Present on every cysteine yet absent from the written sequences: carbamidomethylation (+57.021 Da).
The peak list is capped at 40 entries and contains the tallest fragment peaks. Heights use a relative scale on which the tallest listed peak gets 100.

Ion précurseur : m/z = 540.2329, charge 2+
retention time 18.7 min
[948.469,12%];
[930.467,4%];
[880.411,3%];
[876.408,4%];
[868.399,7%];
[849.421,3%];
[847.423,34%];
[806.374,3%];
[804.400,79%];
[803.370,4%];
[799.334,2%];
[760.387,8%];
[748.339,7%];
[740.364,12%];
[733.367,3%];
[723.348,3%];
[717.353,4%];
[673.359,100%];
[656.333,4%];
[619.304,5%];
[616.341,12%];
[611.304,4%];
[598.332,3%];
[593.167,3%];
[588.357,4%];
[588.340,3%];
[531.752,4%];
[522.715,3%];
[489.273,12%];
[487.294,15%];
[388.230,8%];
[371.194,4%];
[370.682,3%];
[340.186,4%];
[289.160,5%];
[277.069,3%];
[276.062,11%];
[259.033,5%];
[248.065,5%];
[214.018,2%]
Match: DCMGEVVNR
Conf.: very strong, 99%
Lower-ranked matches: n/a
Mass error: -2.1 ppm
Matched intensity: 59%
Bond coverage: 6 of 8
From protein: Inositol polyphosphate 4-phosphatase type II (INPP4B, O15327)
Location: 589-597
Fragment assignments:
248.065  a2
276.062  b2
289.160  y2
388.230  y3
487.294  y4
593.167  b5
598.332  y5-H2O
616.341  y5
656.333  y6-NH3
673.359  y6
804.400  y7
Probable second peptide in the scan: MTSGDVLSNR/2 at m/z 540.26, with y4 489.273, y5 588.340, y7 760.387, y8 847.423, y9 948.469

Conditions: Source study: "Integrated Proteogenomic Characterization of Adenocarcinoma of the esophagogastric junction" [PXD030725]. Sampled organism(s): Homo sapiens. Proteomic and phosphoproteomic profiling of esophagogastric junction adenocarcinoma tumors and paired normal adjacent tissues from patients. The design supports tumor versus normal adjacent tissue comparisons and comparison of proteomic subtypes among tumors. The sample: material: esophagogastric junction tissue. Digestion of the proteins employed trypsin. Spectrometer: autoflex.